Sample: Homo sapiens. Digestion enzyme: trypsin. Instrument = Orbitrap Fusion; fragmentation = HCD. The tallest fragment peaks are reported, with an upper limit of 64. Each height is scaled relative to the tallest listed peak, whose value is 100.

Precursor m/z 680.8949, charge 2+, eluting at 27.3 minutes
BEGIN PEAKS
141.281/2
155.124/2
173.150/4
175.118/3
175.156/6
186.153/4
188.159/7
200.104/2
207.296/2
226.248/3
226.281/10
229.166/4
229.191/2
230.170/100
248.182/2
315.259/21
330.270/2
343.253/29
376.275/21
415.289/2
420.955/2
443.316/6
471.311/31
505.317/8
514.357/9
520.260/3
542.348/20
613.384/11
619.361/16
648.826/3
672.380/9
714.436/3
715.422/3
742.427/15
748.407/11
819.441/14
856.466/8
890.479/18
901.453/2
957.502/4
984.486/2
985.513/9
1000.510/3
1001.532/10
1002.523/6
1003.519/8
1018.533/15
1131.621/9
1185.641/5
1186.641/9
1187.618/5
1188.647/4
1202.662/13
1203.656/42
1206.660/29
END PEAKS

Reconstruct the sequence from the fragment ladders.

Precursor at m/z 680.8949 and 2+, hence neutral mass 1359.775 Da.

y ladder, read from the C-terminal end, beginning with water plus a proton (19.018):
y1 376.275: +357.257 = K(+229.16)
y2 505.317: +129.042 = E
y3 619.361: +114.044 = N
y4 748.407: +129.046 = E
y5 819.441: +71.034 = A
y6 890.479: +71.038 = A
y7 1018.533: +128.054 = Q
From the final y ion to the full peptide (MH+): 342.25 = L/I with the terminal +229.16

b series (read from the N-terminus; start 1.007, a proton):
b1 343.253: +342.246 = L/I with the terminal +229.16
b2 471.311: +128.058 = Q
b3 542.348: +71.037 = A
b4 613.384: +71.036 = A
b5 742.427: +129.043 = E
b6 856.466: +114.039 = N
b7 985.513: +129.047 = E
Final b -> MH+ less water: 357.26 = K(+229.16)

The matching peptide is [TMT6plex]-LQAAENEK[TMT6plex]; 1359.776 Da is its calculated mass. These steps cannot tell L from I.

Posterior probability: 99%
Ions assigned: 200.104 [internal-QA], 230.170 [cleaved tag], 315.259 [a1], 343.253 [b1], 376.275 [y1], 443.316 [a2], 471.311 [b2], 505.317 [y2], 514.357 [a3], 542.348 [b3], 613.384 [b4], 619.361 [y3], 672.380 [parent-NH3++], 714.436 [a5], 742.427 [b5], 748.407 [y4], 819.441 [y5], 856.466 [b6], 890.479 [y6], 985.513 [b7], 1018.533 [y7]